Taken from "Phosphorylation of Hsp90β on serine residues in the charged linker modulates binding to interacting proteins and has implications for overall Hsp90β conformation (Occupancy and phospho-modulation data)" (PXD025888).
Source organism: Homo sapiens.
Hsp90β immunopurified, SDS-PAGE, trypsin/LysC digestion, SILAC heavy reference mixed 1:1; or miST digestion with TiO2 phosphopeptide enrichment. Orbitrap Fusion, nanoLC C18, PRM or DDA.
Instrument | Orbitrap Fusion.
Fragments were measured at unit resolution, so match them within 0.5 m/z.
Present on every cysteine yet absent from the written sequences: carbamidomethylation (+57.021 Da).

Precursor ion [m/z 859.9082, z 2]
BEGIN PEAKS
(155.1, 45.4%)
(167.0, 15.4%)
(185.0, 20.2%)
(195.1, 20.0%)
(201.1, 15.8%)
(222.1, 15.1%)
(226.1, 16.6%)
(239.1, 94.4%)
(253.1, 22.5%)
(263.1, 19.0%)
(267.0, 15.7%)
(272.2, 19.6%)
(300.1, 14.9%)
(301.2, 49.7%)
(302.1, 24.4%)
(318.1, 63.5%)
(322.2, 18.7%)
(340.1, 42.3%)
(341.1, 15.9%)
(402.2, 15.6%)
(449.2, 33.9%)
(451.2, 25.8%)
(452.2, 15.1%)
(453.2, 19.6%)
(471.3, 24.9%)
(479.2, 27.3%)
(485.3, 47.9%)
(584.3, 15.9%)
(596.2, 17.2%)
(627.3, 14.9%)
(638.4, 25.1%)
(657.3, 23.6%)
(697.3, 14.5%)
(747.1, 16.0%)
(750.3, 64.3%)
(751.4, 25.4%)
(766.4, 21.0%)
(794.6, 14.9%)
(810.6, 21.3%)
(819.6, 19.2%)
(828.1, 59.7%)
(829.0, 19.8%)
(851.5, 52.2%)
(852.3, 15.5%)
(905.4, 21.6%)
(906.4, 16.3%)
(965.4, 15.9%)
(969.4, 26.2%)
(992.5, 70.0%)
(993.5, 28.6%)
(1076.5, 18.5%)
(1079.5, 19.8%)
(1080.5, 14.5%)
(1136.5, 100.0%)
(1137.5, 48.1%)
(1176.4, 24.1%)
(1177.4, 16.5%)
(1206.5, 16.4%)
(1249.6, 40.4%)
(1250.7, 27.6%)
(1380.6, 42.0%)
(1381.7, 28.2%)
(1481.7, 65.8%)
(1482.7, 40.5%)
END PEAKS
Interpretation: LLDHM[+15.9949]QNTPGFMYK[+8.0142] 99%
Chemical formula: C70[13C]6H115N17[15N]2O22S2
Intensity explained: 24%
Observed mass: 1717.802 Da
Order taken from the database: D3-H4, M5-Q6, N7-T8, P9-G10
Fragment assignments: y1 (155.1), y2 (318.1), y3 (449.2), y4 (596.2), y6 (750.3), y8 (965.4), y12^2 (747.1), b4 (479.2), b8 (969.4), b8^2 (485.3), y2-18 (300.1), y9-17 (1076.5), a4 (451.2), y6+i (751.4)